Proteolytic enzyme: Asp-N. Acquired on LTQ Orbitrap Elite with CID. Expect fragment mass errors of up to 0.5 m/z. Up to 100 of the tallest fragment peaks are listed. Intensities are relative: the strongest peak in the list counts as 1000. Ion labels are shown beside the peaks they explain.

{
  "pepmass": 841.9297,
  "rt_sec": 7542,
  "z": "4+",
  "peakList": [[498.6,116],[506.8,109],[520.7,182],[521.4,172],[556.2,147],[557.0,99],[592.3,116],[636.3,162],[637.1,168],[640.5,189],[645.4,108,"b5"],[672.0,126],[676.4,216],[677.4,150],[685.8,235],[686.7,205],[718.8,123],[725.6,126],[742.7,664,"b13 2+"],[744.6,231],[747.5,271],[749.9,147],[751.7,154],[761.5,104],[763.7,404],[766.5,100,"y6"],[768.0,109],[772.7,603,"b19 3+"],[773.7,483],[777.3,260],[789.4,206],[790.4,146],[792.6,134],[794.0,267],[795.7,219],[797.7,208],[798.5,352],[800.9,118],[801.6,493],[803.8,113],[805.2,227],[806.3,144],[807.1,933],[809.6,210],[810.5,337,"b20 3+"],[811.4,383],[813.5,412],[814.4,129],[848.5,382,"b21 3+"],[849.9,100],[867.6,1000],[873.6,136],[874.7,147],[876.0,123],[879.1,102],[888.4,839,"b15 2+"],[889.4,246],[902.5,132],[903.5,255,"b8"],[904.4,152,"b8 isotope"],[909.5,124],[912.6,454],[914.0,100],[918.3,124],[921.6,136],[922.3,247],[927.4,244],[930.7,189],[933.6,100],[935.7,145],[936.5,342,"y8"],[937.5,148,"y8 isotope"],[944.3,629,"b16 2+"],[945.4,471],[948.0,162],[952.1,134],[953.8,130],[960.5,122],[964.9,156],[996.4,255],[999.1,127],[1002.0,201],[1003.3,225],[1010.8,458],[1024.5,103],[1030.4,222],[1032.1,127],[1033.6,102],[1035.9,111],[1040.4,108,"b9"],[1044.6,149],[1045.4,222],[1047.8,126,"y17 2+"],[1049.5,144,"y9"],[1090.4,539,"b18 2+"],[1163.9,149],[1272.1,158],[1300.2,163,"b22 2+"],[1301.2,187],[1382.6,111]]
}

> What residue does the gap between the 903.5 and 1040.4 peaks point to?
The step is 136.9; histidine (H) has residue mass 137.1 and matches it.

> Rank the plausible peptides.
DRFILSNGHAC[Carbamidomethyl]VLQYIMC[Carbamidomethyl]HLLGYKLTIE
P(correct): 0.99